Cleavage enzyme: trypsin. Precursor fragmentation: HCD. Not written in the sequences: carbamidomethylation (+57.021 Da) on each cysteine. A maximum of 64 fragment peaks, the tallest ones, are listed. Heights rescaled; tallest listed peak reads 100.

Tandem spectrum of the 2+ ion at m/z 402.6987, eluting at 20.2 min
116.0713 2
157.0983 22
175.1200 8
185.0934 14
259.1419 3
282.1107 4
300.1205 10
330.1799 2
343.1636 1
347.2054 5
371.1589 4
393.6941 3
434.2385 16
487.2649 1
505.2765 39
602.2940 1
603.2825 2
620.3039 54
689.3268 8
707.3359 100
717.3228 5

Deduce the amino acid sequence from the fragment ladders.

Charge 2+ and m/z 402.6987 put the neutral mass of the precursor at 803.383 Da.

Starting from water plus a proton (19.018), the y series reads from the C-terminus:
y1 175.1200: +156.1022 = R
y3 347.2054: +172.0854 = tentatively A + T, order unknown
y4 434.2385: +87.0331 = S
y5 505.2765: +71.0380 = A
y6 620.3039: +115.0274 = D
y7 707.3359: +87.0320 = S
Last y -> MH+ (whole peptide): 97.05 = P

b ladder as read from the N-terminus, with a proton (1.007) as the base:
b2 185.0934: +184.0861 = tentatively P + S, order unknown
b3 300.1205: +115.0271 = D
b4 371.1589: +71.0384 = A

What the steps support is PSDAS[172.0854 Da]R; they leave the rest open.

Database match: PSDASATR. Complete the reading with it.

- AT: calculated 172.085, observed 172.0854
Whole peptide: calculated 803.377 Da, measured 803.383.

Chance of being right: 0.99
Marked peaks: a2 at 157.0983, y1 at 175.1200, b2 at 185.0934, y2-NH3 at 259.1419, b3-H2O at 282.1107, b3 at 300.1205, y3-NH3 at 330.1799, a4 at 343.1636, y3 at 347.2054, b4 at 371.1589, precursor-H2O²⁺ at 393.6941, y4 at 434.2385, y5-H2O at 487.2649, y5 at 505.2765, y6-H2O at 602.2940, y6-NH3 at 603.2825, y6 at 620.3039, y7-H2O at 689.3268, y7 at 707.3359